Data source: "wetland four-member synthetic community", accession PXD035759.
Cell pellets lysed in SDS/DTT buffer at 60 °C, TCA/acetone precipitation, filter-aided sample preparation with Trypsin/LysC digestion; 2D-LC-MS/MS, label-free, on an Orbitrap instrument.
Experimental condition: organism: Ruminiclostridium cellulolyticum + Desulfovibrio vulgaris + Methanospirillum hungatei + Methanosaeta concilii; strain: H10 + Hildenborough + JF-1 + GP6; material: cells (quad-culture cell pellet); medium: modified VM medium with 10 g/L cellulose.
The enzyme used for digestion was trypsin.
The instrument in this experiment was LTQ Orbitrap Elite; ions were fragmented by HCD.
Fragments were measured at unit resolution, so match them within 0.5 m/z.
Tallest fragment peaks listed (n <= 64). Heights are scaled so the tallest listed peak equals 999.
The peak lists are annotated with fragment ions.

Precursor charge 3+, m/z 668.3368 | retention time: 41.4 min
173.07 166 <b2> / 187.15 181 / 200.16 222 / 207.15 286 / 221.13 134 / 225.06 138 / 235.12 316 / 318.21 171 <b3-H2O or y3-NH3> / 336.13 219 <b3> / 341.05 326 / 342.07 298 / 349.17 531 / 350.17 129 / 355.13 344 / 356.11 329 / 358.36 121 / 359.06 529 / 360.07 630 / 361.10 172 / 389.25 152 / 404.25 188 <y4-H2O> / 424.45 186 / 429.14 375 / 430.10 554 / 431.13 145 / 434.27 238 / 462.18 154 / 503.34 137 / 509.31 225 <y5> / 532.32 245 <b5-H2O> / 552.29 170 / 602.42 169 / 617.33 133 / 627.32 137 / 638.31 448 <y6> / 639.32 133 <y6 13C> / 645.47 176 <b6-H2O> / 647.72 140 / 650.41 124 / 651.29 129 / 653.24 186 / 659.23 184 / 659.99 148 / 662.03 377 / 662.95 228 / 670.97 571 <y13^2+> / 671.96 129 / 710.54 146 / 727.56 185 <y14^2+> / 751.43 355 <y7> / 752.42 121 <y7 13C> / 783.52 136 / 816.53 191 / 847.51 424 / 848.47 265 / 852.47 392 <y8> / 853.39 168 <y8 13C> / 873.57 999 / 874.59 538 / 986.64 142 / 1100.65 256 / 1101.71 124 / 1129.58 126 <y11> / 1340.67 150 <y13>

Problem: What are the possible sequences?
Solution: TAYLTLPNGGYTLESSTSK [very strong]